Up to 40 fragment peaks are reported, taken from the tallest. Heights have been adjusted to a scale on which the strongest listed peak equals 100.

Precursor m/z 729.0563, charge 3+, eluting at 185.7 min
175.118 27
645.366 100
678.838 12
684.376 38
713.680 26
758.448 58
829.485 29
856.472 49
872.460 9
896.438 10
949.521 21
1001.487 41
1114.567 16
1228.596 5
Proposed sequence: SGIRITDEELNQAIGTIAQR, highly likely, 90%
Formula: C91H157N29O33
Monoisotopic mass: 2184.1499 Da
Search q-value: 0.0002
Protein match: Chaperone SurA (surA, Q88QT4)
Protein positions: 80-99
Neutral mass: 2184.147 Da
Order not shown by the fragments: S1-E9, N11-Q12, G15-Q19
Fragment ions:
175.118 → y1
645.366 → y6
758.448 → y7
829.485 → y8
1001.487 → b9
1114.567 → b10
678.838 → b12(2+)

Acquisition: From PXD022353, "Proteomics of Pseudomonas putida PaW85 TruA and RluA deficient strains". The sample was taken from Pseudomonas putida KT2440. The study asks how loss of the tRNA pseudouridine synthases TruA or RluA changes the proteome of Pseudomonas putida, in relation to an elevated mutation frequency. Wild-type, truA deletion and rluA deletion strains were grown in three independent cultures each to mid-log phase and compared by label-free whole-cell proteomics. Conditions of this sample: strain: PaW85 (KT2440 isogenic); material: whole cells; genotype: wild type; medium: M9 glucose + casamino acids; time: mid-log phase. Protein cleavage by trypsin. Mass spectrometer used: LTQ Orbitrap XL.